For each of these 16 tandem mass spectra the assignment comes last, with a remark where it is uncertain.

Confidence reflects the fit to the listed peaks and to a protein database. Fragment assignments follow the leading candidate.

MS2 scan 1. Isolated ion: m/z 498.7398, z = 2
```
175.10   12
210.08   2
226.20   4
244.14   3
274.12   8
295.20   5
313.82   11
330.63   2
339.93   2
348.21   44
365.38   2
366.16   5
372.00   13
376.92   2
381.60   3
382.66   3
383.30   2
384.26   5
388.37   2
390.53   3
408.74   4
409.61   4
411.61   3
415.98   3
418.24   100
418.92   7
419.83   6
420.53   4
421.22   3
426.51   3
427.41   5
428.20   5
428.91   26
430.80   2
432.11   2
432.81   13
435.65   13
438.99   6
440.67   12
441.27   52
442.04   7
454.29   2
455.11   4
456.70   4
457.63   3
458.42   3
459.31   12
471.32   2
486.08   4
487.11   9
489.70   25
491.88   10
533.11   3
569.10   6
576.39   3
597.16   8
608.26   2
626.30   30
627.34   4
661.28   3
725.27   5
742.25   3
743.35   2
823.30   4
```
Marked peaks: [(175.10, "y1 +R"), (438.99, "y3 +S(ph)P"), (597.16, "y5 +SA"), (244.14, "b2 +RS"), (487.11, "b4 +RS"), (725.27, "b6 +AS(ph)"), (742.25, "y7-H3PO4"), (823.30, "y7-NH3"), (372.00, "a3 or y7-H3PO4^2"), (489.70, "prec-H2O^2")]
Peptide: RSRSAS(ph)PR
Conf.: 85%
Other possibilities: other (prob. 15%)

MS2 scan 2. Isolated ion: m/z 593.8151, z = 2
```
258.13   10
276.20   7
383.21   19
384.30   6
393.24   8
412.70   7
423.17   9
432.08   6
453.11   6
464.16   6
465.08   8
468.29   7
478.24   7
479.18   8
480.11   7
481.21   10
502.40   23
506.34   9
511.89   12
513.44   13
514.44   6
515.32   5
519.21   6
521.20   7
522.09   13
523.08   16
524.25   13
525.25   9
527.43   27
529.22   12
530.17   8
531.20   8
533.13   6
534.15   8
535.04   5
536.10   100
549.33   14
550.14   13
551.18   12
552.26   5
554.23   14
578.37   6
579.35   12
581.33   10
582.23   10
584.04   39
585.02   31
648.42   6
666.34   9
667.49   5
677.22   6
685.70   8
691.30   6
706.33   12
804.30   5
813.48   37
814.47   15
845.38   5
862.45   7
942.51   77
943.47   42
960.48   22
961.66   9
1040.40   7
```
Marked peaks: [(276.20, "y2 +EK"), (423.17, "y3 +F"), (691.30, "y5 +S(ph)T"), (804.30, "y6 +L"), (960.48, "y7 +R"), (383.21, "b3 +ILR"), (1040.40, "b8"), (258.13, "y2-H2O"), (506.34, "y4-H2O"), (706.33, "y6-H3PO4"), (862.45, "y7-H3PO4"), (478.24, "b4-H2O"), (479.18, "b4-NH3"), (666.34, "b6-H3PO4"), (813.48, "b7-H3PO4"), (942.51, "b8-H3PO4"), (384.30, "b3 isotope"), (814.47, "b7-H3PO4 isotope"), (943.47, "b8-H3PO4 isotope"), (961.66, "y7 isotope")]
Peptide: ILRLS(ph)TFEK
Conf.: 90%
Other possibilities: ILRLST(ph)FEK (prob. 10%)
These differ only in where the modification sits.

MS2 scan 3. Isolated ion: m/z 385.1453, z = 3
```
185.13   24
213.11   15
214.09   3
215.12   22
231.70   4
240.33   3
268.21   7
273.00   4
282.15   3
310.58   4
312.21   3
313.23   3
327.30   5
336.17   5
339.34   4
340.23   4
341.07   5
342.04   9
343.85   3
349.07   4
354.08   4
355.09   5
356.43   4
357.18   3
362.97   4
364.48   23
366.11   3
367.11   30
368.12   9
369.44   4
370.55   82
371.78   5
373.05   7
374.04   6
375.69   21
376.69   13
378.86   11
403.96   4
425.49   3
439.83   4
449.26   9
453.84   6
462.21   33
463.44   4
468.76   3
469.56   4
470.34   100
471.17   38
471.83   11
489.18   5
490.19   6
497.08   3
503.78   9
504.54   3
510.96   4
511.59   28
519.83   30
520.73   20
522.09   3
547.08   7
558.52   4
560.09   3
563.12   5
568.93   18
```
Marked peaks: [(462.21, "y3 +RMR"), (375.69, "b7-H3PO4^2")]
Peptide: NT(ph)T(ph)GTGRMR
Conf.: 90%
Other possibilities: NT(ph)TGT(ph)GRMR (prob. 5%)
These differ only in where the modification sits.

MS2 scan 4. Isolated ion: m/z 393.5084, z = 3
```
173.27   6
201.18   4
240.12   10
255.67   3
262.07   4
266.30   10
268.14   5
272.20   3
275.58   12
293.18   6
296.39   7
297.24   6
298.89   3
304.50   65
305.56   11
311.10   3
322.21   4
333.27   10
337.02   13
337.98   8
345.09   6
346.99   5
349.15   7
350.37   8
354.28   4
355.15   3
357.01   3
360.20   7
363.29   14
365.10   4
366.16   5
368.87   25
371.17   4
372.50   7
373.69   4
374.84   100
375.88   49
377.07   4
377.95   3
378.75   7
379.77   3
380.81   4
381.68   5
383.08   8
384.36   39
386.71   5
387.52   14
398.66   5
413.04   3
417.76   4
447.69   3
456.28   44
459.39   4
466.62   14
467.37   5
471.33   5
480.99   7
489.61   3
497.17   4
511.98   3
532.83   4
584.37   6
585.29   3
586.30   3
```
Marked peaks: [(456.28, "y4"), (497.17, "b4"), (387.52, "prec-H2O^3")]
Peptide: VTS(ph)ELLT(ph)GAK
Conf.: 85%
Other possibilities: VT(ph)SELLT(ph)GAK (prob. 10%)
These differ only in where the modification sits.

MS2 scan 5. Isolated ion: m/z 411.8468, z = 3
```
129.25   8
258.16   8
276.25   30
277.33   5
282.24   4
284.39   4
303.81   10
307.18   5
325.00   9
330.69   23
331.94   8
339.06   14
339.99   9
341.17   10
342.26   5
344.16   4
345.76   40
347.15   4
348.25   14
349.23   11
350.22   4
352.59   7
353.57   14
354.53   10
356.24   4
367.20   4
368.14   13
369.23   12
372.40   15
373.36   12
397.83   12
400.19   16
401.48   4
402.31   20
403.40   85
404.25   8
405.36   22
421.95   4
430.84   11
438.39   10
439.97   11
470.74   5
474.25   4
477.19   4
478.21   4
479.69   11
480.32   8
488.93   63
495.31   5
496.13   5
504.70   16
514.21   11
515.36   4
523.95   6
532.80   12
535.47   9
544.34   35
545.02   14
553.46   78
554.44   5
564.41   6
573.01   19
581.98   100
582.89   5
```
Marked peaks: [(276.25, "y2 +TR"), (438.39, "y6^2"), (488.93, "y7^2 +T"), (553.46, "y8^2 +E"), (581.98, "y9^2 +G"), (331.94, "b6^2"), (474.25, "y4-H3PO4"), (439.97, "y7-H3PO4^2"), (341.17, "b4-H2O"), (430.84, "b8-H3PO4^2"), (479.69, "b8^2 or y7-H2O^2")]
Peptide: AGETRFT(ph)DTR
Conf.: 95%

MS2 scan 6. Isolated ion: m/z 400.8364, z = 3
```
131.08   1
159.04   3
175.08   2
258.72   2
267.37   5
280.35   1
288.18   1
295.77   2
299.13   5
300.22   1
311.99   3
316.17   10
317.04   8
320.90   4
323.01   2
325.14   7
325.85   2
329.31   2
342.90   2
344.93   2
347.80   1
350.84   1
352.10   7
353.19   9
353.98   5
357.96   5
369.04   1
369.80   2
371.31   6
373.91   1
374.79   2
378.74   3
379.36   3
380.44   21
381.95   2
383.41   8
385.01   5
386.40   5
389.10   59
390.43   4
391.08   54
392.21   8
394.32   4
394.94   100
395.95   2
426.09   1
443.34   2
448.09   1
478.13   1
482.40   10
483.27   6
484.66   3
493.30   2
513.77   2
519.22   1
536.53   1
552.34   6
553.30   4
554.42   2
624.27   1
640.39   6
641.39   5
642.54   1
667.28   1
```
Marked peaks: [(371.31, "y6^2"), (394.94, "prec-H2O^3")]
Peptide: YT(ph)DKVISS(ph)K
Conf.: 45%
Other possibilities: YT(ph)DKVIS(ph)SK (prob. 40%); YTDKVIS(ph)S(ph)K (prob. 5%)
These differ only in where the modification sits.

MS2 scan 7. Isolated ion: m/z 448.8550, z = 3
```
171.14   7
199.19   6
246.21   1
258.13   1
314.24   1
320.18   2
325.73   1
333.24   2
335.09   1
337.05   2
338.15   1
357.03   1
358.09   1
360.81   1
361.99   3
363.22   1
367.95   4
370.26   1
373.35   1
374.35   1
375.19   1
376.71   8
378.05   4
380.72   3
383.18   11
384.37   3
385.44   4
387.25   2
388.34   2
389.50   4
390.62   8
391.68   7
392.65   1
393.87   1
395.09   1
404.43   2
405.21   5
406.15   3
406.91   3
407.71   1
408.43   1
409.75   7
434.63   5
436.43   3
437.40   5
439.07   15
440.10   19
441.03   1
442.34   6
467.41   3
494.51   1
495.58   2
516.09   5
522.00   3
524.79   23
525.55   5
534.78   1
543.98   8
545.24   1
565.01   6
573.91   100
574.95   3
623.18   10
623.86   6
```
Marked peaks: [(573.91, "y9^2"), (199.19, "b2 +PT"), (524.79, "y9-H3PO4^2"), (171.14, "a2"), (383.18, "a4")]
Peptide: PTPDS(ph)NYDVTR
Conf.: 50%
Other possibilities: PTPDSNYDVT(ph)R (prob. 40%); PTPDSNY(ph)DVTR (prob. 5%)
These differ only in where the modification sits.

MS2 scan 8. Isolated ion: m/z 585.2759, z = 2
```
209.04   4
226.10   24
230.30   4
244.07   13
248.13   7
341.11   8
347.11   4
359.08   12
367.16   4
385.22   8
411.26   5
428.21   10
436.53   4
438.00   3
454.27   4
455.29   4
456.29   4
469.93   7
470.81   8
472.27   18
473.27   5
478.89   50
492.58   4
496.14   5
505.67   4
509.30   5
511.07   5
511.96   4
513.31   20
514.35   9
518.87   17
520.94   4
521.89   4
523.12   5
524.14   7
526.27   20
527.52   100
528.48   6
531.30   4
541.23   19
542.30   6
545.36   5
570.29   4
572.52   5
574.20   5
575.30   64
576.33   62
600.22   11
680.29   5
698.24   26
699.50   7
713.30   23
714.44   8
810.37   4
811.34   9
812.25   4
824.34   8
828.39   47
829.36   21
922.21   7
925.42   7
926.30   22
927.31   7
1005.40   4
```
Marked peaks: [(248.13, "y2 +TK"), (347.11, "y3 +V"), (531.30, "y5 +PS"), (698.24, "y6 +S(ph)"), (811.34, "y7 +I"), (926.30, "y8 +D"), (527.52, "y9^2 +K"), (244.07, "b2 +DK"), (359.08, "b3 +D"), (472.27, "b4 +I"), (513.31, "y5-H2O"), (600.22, "y6-H3PO4"), (680.29, "y6-H2O"), (713.30, "y7-H3PO4"), (828.39, "y8-H3PO4"), (478.89, "y9-H3PO4^2"), (518.87, "y9-H2O^2"), (226.10, "b2-H2O"), (341.11, "b3-H2O"), (454.27, "b4-H2O"), (541.23, "b5-H3PO4"), (824.34, "b8-H3PO4"), (925.42, "b9-H3PO4"), (1005.40, "b9-H2O"), (473.27, "b4 isotope"), (542.30, "b5-H3PO4 isotope"), (714.44, "y7-H3PO4 isotope"), (812.25, "y7 isotope"), (829.36, "y8-H3PO4 isotope"), (927.31, "y8 isotope")]
Peptide: DKDIS(ph)PSVTK
Conf.: 75%
Other possibilities: DKDISPS(ph)VTK (prob. 20%)
These differ only in where the modification sits.

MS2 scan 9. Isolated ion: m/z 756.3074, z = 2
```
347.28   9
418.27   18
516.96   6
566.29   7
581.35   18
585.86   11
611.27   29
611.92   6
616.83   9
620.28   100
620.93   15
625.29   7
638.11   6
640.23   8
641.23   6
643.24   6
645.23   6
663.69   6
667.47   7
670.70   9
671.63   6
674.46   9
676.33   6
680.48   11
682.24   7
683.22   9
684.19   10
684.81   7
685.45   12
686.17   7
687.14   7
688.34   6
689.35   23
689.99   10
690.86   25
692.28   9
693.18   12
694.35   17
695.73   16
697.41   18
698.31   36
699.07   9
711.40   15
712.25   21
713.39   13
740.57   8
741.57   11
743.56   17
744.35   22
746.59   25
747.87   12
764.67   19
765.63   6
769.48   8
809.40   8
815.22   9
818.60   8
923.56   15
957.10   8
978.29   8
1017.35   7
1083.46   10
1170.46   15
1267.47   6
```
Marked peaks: [(347.28, "y3 +TVK"), (418.27, "y4 +A"), (581.35, "y5 +Y"), (694.35, "y6 +L"), (809.40, "y7 +D"), (923.56, "y8 +N"), (1083.46, "y9 +C(cam)"), (1170.46, "y10 +S"), (585.86, "y10^2"), (676.33, "y6-H2O"), (620.28, "y11-H3PO4^2"), (686.17, "b6-NH3"), (1267.47, "b12-H3PO4")]
Peptide: SSS(ph)SC(cam)NDLYATVK
Conf.: 55%
Other possibilities: SS(ph)SSC(cam)NDLYATVK (prob. 20%); S(ph)SSSC(cam)NDLYATVK (prob. 15%); SSSS(ph)C(cam)NDLYATVK (prob. 5%)
These differ only in where the modification sits.

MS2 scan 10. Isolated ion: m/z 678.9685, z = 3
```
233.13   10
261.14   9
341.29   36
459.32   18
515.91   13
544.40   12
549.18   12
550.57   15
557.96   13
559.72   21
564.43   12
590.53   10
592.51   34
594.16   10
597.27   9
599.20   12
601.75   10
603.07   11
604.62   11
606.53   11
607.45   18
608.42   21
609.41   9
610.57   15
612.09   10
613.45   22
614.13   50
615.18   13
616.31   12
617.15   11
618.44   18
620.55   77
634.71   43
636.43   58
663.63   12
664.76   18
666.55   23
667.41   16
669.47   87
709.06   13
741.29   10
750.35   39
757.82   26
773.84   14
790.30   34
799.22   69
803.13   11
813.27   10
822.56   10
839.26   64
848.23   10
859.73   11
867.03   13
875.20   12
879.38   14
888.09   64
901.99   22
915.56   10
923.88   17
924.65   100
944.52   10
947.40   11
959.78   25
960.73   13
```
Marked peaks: [(341.29, "y3 +PPK"), (459.32, "y8^2"), (822.56, "y13^2"), (888.09, "y14^2 +M"), (592.51, "y14^3"), (944.52, "y15^2 +L"), (261.14, "b2 +FL"), (608.42, "b9^2"), (799.22, "b13-H3PO4^2"), (233.13, "a2"), (757.82, "y12^2 or b12^2")]
Peptide: FLMEC(cam)RNS(ph)PVAKT(ph)PPK
Conf.: 99%

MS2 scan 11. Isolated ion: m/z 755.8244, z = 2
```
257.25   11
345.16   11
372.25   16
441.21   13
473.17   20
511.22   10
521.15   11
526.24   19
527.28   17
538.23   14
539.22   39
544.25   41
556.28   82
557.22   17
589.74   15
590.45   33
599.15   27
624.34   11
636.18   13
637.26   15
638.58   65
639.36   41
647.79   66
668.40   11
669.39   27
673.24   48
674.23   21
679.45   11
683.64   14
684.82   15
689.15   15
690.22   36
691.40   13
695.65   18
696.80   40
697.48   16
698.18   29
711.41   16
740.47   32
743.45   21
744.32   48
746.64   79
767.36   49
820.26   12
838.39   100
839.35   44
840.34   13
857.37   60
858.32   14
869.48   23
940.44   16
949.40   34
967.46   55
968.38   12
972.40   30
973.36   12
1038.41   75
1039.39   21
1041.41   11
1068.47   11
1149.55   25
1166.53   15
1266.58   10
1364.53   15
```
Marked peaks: [(372.25, "y3 +PQK"), (539.22, "y4 +S(ph)"), (767.36, "y6 +LD"), (838.39, "y7 +A"), (967.46, "y8 +E"), (1038.41, "y9 +A"), (1166.53, "y10 +Q"), (647.79, "y11^2 +Q"), (345.16, "b3 +SEQ"), (473.17, "b4 +Q"), (544.25, "b5 +A"), (673.24, "b6 +E"), (744.32, "b7 +A"), (857.37, "b8 +L"), (972.40, "b9 +D"), (1364.53, "b12 +S(ph)PQ"), (257.25, "y2-H2O"), (441.21, "y4-H3PO4"), (556.28, "y5-H3PO4"), (636.18, "y5-H2O"), (637.26, "y5-NH3"), (669.39, "y6-H3PO4"), (740.47, "y7-H3PO4"), (869.48, "y8-H3PO4"), (940.44, "y9-H3PO4"), (1068.47, "y10-H3PO4"), (526.24, "b5-H2O"), (1041.41, "b10-H3PO4"), (1266.58, "b12-H3PO4"), (746.64, "prec-H2O^2"), (557.22, "y5-H3PO4 isotope"), (674.23, "b6 isotope"), (839.35, "y7 isotope"), (858.32, "b8 isotope"), (968.38, "y8 isotope"), (973.36, "b9 isotope"), (1039.39, "y9 isotope")]
Peptide: SEQQAEALDS(ph)PQK
Conf.: 99%

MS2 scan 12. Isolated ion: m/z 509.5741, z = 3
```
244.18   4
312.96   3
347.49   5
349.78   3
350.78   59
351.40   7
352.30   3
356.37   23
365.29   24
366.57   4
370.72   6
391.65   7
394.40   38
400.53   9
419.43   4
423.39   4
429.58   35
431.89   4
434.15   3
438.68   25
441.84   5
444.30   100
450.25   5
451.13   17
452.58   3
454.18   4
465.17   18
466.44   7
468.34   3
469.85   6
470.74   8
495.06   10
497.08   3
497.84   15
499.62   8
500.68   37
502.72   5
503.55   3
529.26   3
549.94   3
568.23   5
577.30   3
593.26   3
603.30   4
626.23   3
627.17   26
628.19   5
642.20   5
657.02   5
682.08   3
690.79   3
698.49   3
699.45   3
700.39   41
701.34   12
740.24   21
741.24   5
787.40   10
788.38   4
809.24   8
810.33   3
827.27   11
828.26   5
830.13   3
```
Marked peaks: [(603.30, "y5"), (700.39, "y6 +P"), (350.78, "y6^2"), (787.40, "y7 +S"), (394.40, "y7^2"), (451.13, "y8^2 +L"), (244.18, "b2 +RS"), (627.17, "b5 +SS(ph)E"), (740.24, "b6 +L"), (827.27, "b7 +S"), (626.23, "b11^2"), (690.79, "b12^2 +E"), (593.26, "y11-H3PO4^2"), (529.26, "b5-H3PO4"), (365.29, "b7-H3PO4^2"), (628.19, "b5 isotope"), (701.34, "y6 isotope"), (741.24, "b6 isotope"), (788.38, "y7 isotope"), (828.26, "b7 isotope")]
Peptide: RSSS(ph)ELSPEVVEK
Conf.: 45%
Other possibilities: RSS(ph)SELSPEVVEK (prob. 35%); RS(ph)SSELSPEVVEK (prob. 20%)
These differ only in where the modification sits.

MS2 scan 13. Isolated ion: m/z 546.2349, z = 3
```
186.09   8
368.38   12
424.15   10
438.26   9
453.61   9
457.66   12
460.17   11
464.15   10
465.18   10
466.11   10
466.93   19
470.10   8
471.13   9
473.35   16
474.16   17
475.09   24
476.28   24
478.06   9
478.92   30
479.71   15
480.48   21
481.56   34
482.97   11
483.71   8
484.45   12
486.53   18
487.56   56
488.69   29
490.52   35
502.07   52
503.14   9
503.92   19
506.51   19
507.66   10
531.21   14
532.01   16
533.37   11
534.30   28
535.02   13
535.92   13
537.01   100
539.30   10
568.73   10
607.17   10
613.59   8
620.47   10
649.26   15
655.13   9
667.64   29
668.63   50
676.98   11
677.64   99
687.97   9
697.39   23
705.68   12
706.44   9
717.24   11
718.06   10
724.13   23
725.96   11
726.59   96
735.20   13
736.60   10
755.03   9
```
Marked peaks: [(186.09, "y1 +S(ph)"), (474.16, "y8^2"), (755.03, "y12^2"), (537.01, "b8^2"), (726.59, "b12^2"), (464.15, "b4-H3PO4"), (677.64, "b12-H3PO4^2 or b11^2")]
Peptide: QS(ph)S(ph)VKLLRPQGPS(ph)
Conf.: 99%

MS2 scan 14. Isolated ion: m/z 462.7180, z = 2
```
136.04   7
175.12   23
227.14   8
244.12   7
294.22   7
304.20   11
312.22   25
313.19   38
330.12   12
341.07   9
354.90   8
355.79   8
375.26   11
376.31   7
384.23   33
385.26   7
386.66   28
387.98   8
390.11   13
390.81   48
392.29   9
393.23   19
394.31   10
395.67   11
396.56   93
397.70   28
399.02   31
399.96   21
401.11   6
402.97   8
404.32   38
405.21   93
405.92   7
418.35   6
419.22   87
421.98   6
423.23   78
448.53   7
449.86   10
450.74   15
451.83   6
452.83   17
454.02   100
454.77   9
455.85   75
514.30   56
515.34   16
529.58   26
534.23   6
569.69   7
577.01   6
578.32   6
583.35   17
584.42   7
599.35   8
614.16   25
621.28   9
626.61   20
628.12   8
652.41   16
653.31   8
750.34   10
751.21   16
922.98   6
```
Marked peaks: [(175.12, "y1 +R"), (583.35, "b5"), (750.34, "b6 +S(ph)"), (244.12, "y2-H3PO4"), (652.41, "b6-H3PO4"), (454.02, "prec-H2O^2"), (584.42, "b5 isotope"), (653.31, "b6-H3PO4 isotope")]
Peptide: LSPRES(ph)R
Conf.: 85%
Other possibilities: LS(ph)PRESR (prob. 10%)
These differ only in where the modification sits.

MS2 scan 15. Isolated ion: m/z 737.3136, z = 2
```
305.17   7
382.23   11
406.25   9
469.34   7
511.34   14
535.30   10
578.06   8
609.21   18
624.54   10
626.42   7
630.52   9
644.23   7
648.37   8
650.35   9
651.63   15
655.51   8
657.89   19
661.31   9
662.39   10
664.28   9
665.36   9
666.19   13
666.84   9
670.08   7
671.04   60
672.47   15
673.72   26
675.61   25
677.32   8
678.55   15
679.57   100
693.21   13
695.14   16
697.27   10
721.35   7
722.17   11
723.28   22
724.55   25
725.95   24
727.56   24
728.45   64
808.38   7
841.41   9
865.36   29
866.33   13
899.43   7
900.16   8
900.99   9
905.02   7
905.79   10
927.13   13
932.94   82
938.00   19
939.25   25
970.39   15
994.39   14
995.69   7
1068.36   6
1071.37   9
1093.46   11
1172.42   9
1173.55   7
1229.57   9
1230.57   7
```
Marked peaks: [(305.17, "y3 +TGK"), (406.25, "y4 +T"), (535.30, "y5 +E"), (664.28, "y6 +E"), (721.35, "y7 +G"), (808.38, "y8 +S"), (865.36, "y9 +G"), (994.39, "y10 +E"), (1093.46, "y11 +V"), (609.21, "b5"), (666.19, "b6 +G"), (939.25, "b9 +SGE"), (1068.36, "b10 +E"), (382.23, "b4-H3PO4"), (511.34, "b5-H3PO4"), (648.37, "b6-H2O"), (841.41, "b9-H3PO4"), (970.39, "b10-H3PO4"), (1071.37, "b11-H3PO4"), (1172.42, "b12-H3PO4"), (1229.57, "b13-H3PO4"), (728.45, "prec-H2O^2"), (866.33, "y9 isotope"), (1173.55, "b12-H3PO4 isotope"), (1230.57, "b13-H3PO4 isotope")]
Peptide: GRS(ph)VEGSGEETTGK
Conf.: 99%

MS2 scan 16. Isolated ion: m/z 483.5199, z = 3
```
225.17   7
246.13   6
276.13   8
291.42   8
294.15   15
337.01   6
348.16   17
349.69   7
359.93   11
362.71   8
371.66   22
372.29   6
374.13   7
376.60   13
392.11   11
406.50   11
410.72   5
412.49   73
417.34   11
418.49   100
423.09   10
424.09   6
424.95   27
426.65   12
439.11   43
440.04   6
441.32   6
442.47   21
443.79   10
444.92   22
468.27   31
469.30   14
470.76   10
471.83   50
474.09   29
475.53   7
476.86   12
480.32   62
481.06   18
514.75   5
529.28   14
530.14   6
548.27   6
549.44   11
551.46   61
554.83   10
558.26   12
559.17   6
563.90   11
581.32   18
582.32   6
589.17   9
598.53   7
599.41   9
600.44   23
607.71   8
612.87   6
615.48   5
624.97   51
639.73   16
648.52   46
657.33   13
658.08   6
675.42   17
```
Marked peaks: [(481.06, "y8^2"), (529.28, "y9^2 +P"), (612.87, "y10^2 +S(ph)"), (225.17, "b2 +HS"), (392.11, "b3 +S(ph)"), (442.47, "b8^2"), (468.27, "y4-H3PO4"), (581.32, "y5-H3PO4"), (359.93, "y6-H3PO4^2"), (563.90, "y10-H3PO4^2"), (294.15, "b3-H3PO4"), (374.13, "b3-H2O"), (558.26, "b5-H2O"), (476.86, "b9-H3PO4^2"), (582.32, "y5-H3PO4 isotope")]
Peptide: HSS(ph)PSGHLS(ph)HSR
Conf.: 45%
Other possibilities: HSS(ph)PS(ph)GHLSHSR (prob. 30%); HSS(ph)PSGHLSHS(ph)R (prob. 20%)
These differ only in where the modification sits.

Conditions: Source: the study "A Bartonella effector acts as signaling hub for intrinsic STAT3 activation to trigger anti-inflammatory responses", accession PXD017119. The sample was taken from Mus musculus. Instrument: LTQ Orbitrap Elite. Fragment m/z values are accurate only to about 0.5.